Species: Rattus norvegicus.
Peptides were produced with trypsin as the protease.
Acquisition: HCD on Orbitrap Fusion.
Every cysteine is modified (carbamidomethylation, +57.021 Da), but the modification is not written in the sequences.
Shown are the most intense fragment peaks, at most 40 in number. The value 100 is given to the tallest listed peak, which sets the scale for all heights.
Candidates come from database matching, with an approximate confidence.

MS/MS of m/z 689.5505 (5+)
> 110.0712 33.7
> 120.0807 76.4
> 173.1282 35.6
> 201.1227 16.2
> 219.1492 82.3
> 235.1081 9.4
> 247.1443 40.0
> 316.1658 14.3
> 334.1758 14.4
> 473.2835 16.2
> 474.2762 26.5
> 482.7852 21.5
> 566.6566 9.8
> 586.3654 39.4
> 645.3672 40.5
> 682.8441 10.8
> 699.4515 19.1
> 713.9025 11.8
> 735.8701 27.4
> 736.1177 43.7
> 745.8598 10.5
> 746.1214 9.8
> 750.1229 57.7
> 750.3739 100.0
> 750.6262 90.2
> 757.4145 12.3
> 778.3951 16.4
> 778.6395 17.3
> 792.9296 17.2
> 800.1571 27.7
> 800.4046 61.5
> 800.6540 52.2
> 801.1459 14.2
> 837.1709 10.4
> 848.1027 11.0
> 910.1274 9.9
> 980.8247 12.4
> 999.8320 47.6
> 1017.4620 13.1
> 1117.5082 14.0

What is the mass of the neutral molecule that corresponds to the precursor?
A neutral mass of 3442.716 Da follows from (m/z − 1.00728) × 5.

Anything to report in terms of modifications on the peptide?
None to report.

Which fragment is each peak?
  473.2835 y4
  586.3654 y5
  699.4515 y6
  482.7852 y8(2+)
  645.3672 y11(2+)
  713.9025 y12(2+)
  757.4145 y13(2+)
  792.9296 y14(2+)
  566.6566 y15(3+)
  848.1027 y22(3+)
  910.1274 y23(3+)
  980.8247 y25(3+)
  999.8320 y26(3+)
  247.1443 b2
  334.1758 b3
  1017.4620 b9
  474.2762 y8-NH3(2+)
  316.1658 b3-H2O
  1117.5082 b20-H2O(2+)
  219.1492 a2
  173.1282 SL-CO internal
  201.1227 SL internal
  235.1081 FS internal
  110.0712 immonium H
  120.0807 immonium F

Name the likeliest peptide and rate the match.
VFSLGPDWDDKELEDLASHPLDQHLIQLGR 99%

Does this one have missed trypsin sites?
It contains 1, located after K11.

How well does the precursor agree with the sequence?
Since the calculated m/z is 689.5504, the error works out to +0.1 ppm.

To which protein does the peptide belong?
Collagen type VI alpha 6 chain (Col6a6, D3ZL10), residues 2115 to 2144; number of other genes with the same peptide: 1.

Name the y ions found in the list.
y4, y5, y6, y8, y11, y12, y13, y14, y15, y22, y23, y25 and y26.